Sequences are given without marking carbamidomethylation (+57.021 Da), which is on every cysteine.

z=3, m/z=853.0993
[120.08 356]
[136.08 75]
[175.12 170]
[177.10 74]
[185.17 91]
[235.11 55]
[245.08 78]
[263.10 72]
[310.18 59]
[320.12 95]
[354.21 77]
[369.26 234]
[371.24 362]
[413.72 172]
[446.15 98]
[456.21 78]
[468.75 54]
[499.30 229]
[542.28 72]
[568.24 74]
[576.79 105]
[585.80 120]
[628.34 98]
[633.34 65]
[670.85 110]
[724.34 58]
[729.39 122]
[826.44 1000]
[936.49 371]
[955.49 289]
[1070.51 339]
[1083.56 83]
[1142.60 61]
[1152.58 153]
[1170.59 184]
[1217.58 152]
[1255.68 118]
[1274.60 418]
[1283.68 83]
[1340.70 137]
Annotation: {"y7": 826.44, "y11": 1274.60, "b10": 936.49, "y3": 371.24, "imm. F": 120.08, "y9": 1070.51, "y8": 955.49, "b3": 369.26, "y4": 499.30, "b12": 1170.59, "y7(2+)": 413.72, "y1": 175.12, "b12-H2O": 1152.58, "y10": 1217.58, "b14": 1340.70, "y6": 729.39, "b12(2+)": 585.80, "a13": 1255.68, "b14(2+)": 670.85, "b12-H2O(2+)": 576.79, "y5": 628.34, "GFD internal": 320.12, "a2": 185.17, "b11": 1083.56, "b13": 1283.68, "DE internal": 245.08, "PTEQ internal": 456.21, "y3-NH3": 354.21, "b11(2+)": 542.28, "N(deam)F internal": 263.10, "b13-H2O(2+)": 633.34, "a12": 1142.60, "FS internal": 235.11, "b10(2+)": 468.75}
Sequences that fit:
1. VLRPPGGGSN(deam)FSLGFDEPTEQPVR [confident]
Modified residues: deamidation on N10
Theoretical neutral mass: 2556.2609 Da
Mass error: +5.9 ppm
Intensity explained: 93%
Source protein: Jupiter microtubule associated homolog 1 (JPT1, Q9UK76)
Location: 20-43
Precursor neutral mass: 2556.276 Da

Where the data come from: Sample from Homo sapiens. Proteins were digested with trypsin. Peptide fragmentation: HCD.